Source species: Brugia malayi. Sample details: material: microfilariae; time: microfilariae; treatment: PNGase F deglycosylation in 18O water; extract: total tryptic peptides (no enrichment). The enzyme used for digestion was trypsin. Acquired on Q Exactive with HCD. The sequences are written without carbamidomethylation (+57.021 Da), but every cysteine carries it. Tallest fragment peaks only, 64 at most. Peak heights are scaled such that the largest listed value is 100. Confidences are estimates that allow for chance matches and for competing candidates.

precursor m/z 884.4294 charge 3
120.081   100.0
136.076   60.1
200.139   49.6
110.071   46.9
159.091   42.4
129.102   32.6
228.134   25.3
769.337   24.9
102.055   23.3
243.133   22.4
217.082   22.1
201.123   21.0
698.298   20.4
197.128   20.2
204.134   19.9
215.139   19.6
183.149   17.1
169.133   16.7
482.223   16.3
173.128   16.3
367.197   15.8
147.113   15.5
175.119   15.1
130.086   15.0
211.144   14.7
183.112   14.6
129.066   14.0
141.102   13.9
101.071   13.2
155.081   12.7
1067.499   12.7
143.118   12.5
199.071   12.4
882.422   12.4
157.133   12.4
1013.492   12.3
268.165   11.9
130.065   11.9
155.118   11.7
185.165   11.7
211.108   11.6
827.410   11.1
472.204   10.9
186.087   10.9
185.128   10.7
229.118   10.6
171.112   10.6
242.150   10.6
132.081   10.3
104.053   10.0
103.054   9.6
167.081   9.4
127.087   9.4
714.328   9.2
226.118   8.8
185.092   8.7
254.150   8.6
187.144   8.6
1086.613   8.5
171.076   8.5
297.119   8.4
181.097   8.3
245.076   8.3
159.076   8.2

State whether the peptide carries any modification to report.
No, there is none to report.

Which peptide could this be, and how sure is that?
NIEDIELWLSELEGQLASEDYGK, probability 0.99

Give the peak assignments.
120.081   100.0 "?"
136.076   60.1 "Y immonium"
200.139   49.6 "a2"
110.071   46.9 "?"
159.091   42.4 "W immonium"
129.102   32.6 "y1-H2O"
228.134   25.3 "b2"
769.337   24.9 "y7"
102.055   23.3 "E immonium"
243.133   22.4 "?"
217.082   22.1 "?"
201.123   21.0 "?"
698.298   20.4 "y6"
197.128   20.2 "?"
204.134   19.9 "y2"
215.139   19.6 "?"
183.149   17.1 "?"
169.133   16.7 "?"
482.223   16.3 "y4"
173.128   16.3 "?"
367.197   15.8 "y3"
147.113   15.5 "y1"
175.119   15.1 "?"
130.086   15.0 "y1-NH3"
211.144   14.7 "?"
183.112   14.6 "?"
129.066   14.0 "?"
141.102   13.9 "?"
101.071   13.2 "Q immonium"
155.081   12.7 "?"
1067.499   12.7 "y10"
143.118   12.5 "?"
199.071   12.4 "?"
882.422   12.4 "y8"
157.133   12.4 "?"
1013.492   12.3 "b8"
268.165   11.9 "?"
130.065   11.9 "?"
155.118   11.7 "?"
185.165   11.7 "?"
211.108   11.6 "b2-NH3"
827.410   11.1 "b7"
472.204   10.9 "b4"
186.087   10.9 "?"
185.128   10.7 "?"
229.118   10.6 "?"
171.112   10.6 "?"
242.150   10.6 "?"
132.081   10.3 "?"
104.053   10.0 "?"
103.054   9.6 "?"
167.081   9.4 "?"
127.087   9.4 "?"
714.328   9.2 "b6"
226.118   8.8 "?"
185.092   8.7 "?"
254.150   8.6 "?"
187.144   8.6 "?"
1086.613   8.5 "?"
171.076   8.5 "?"
297.119   8.4 "?"
181.097   8.3 "?"
245.076   8.3 "?"
159.076   8.2 "?"

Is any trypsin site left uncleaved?
Count: 0.

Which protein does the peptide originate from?
BMA-SPC-1 (Bma-spc-1, A0A0H5S2L4), residues 703 to 725.

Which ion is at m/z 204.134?
m/z 204.134, ion y2, the last 2 residues (GK), charge 1+.